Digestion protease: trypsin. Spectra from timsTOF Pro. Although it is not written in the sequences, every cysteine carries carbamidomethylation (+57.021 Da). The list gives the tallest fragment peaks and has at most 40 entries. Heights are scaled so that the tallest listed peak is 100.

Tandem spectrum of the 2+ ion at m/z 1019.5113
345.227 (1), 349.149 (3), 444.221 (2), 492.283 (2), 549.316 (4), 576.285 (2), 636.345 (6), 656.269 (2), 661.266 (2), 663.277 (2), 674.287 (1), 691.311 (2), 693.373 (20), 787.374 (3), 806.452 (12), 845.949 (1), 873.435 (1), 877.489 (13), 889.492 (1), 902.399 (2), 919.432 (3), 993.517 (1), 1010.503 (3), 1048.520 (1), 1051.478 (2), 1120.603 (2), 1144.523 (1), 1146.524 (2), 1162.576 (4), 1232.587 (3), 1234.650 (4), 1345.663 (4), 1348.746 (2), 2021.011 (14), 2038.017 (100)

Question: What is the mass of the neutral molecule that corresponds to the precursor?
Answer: 2037.008 Da = 2 × (m/z − 1.00728).

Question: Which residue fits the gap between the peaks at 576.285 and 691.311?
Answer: The separation is 115.026, consistent with aspartate (D) at residue mass 115.027.

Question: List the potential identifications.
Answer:
#1 FNSLNDLDEIALGSGFGLR (prob. 99%)

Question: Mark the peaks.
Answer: 345.227 [y3], 349.149 [b3], 444.221 [b4-H2O], 549.316 [y5], 576.285 [b5], 636.345 [y6], 674.287 [b6-NH3], 691.311 [b6], 693.373 [y7], 787.374 [b7-NH3], 806.452 [y8], 877.489 [y9], 902.399 [b8-NH3], 919.432 [b8], 1010.503 [prec-H2O^2+], 1144.523 [b10-NH3], 1232.587 [b11], 1234.650 [y12], 1345.663 [b12]

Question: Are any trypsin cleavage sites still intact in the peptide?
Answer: None present.

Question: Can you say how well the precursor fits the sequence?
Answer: With a calculated m/z of 1019.5156, the error comes to -4.3 ppm.